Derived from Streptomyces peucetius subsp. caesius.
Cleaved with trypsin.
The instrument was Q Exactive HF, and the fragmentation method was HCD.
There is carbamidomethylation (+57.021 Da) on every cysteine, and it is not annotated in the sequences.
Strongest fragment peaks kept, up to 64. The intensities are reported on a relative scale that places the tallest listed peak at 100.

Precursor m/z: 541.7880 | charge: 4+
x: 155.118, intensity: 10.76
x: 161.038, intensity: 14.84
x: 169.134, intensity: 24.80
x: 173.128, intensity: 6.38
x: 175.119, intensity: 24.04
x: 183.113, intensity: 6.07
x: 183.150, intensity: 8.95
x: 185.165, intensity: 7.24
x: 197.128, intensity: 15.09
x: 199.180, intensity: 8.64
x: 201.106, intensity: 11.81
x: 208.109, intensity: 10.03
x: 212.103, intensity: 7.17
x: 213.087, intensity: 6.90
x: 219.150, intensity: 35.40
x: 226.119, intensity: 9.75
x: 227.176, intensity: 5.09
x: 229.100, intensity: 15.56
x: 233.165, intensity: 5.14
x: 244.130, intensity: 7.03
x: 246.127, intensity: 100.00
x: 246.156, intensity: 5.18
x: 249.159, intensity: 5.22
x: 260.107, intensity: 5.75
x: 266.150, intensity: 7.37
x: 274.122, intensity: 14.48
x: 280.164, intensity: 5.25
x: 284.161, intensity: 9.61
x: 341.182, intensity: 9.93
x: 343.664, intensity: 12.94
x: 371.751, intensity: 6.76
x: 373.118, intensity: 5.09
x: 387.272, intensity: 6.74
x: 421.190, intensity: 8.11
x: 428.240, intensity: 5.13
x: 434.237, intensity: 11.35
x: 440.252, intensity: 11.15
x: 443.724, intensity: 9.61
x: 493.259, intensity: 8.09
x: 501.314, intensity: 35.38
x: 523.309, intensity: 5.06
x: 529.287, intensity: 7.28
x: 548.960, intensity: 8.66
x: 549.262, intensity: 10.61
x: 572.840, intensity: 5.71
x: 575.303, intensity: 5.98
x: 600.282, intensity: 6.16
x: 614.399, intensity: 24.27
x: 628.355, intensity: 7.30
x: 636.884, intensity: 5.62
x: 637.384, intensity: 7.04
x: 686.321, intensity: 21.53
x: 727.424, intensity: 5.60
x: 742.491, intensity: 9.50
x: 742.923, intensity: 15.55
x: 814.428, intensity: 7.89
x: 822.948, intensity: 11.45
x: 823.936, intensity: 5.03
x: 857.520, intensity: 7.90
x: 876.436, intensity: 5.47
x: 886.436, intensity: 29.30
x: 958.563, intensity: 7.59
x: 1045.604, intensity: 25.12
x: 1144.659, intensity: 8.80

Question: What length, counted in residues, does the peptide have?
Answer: Number of residues: 18.

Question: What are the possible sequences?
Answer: CIFVCPDKVSTDKINVLR - 0.99

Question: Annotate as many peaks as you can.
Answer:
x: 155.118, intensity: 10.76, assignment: unknown
x: 161.038, intensity: 14.84, assignment: unknown
x: 169.134, intensity: 24.80, assignment: unknown
x: 173.128, intensity: 6.38, assignment: unknown
x: 175.119, intensity: 24.04, assignment: y(1)
x: 183.113, intensity: 6.07, assignment: unknown
x: 183.150, intensity: 8.95, assignment: unknown
x: 185.165, intensity: 7.24, assignment: unknown
x: 197.128, intensity: 15.09, assignment: unknown
x: 199.180, intensity: 8.64, assignment: unknown
x: 201.106, intensity: 11.81, assignment: unknown
x: 208.109, intensity: 10.03, assignment: unknown
x: 212.103, intensity: 7.17, assignment: unknown
x: 213.087, intensity: 6.90, assignment: internal-PD
x: 219.150, intensity: 35.40, assignment: unknown
x: 226.119, intensity: 9.75, assignment: unknown
x: 227.176, intensity: 5.09, assignment: unknown
x: 229.100, intensity: 15.56, assignment: unknown
x: 233.165, intensity: 5.14, assignment: unknown
x: 244.130, intensity: 7.03, assignment: internal-DK
x: 246.127, intensity: 100.00, assignment: a(2)
x: 246.156, intensity: 5.18, assignment: unknown
x: 249.159, intensity: 5.22, assignment: unknown
x: 260.107, intensity: 5.75, assignment: internal-VC
x: 266.150, intensity: 7.37, assignment: unknown
x: 274.122, intensity: 14.48, assignment: b(2)
x: 280.164, intensity: 5.25, assignment: unknown
x: 284.161, intensity: 9.61, assignment: unknown
x: 341.182, intensity: 9.93, assignment: internal-PDK
x: 343.664, intensity: 12.94, assignment: unknown
x: 371.751, intensity: 6.76, assignment: y(6) 2+
x: 373.118, intensity: 5.09, assignment: internal-CPD
x: 387.272, intensity: 6.74, assignment: y(3)
x: 421.190, intensity: 8.11, assignment: b(3)
x: 428.240, intensity: 5.13, assignment: unknown
x: 434.237, intensity: 11.35, assignment: unknown
x: 440.252, intensity: 11.15, assignment: internal-PDKV
x: 443.724, intensity: 9.61, assignment: unknown
x: 493.259, intensity: 8.09, assignment: unknown
x: 501.314, intensity: 35.38, assignment: y(4)
x: 523.309, intensity: 5.06, assignment: y(9) 2+
x: 529.287, intensity: 7.28, assignment: unknown
x: 548.960, intensity: 8.66, assignment: y(14) 3+
x: 549.262, intensity: 10.61, assignment: unknown
x: 572.840, intensity: 5.71, assignment: y(10) 2+
x: 575.303, intensity: 5.98, assignment: unknown
x: 600.282, intensity: 6.16, assignment: unknown
x: 614.399, intensity: 24.27, assignment: y(5)
x: 628.355, intensity: 7.30, assignment: unknown
x: 636.884, intensity: 5.62, assignment: y(11) 2+
x: 637.384, intensity: 7.04, assignment: y(11) 2+ M+1
x: 686.321, intensity: 21.53, assignment: unknown
x: 727.424, intensity: 5.60, assignment: unknown
x: 742.491, intensity: 9.50, assignment: y(6)
x: 742.923, intensity: 15.55, assignment: y(13) 2+
x: 814.428, intensity: 7.89, assignment: y(14)-NH3 2+
x: 822.948, intensity: 11.45, assignment: y(14) 2+
x: 823.936, intensity: 5.03, assignment: unknown
x: 857.520, intensity: 7.90, assignment: y(7)
x: 876.436, intensity: 5.47, assignment: unknown
x: 886.436, intensity: 29.30, assignment: unknown
x: 958.563, intensity: 7.59, assignment: y(8)
x: 1045.604, intensity: 25.12, assignment: y(9)
x: 1144.659, intensity: 8.80, assignment: y(10)

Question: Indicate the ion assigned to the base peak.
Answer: The m/z 246.127 peak is a(2), meaning the first 2 residues (CI), charge 1+, minus CO.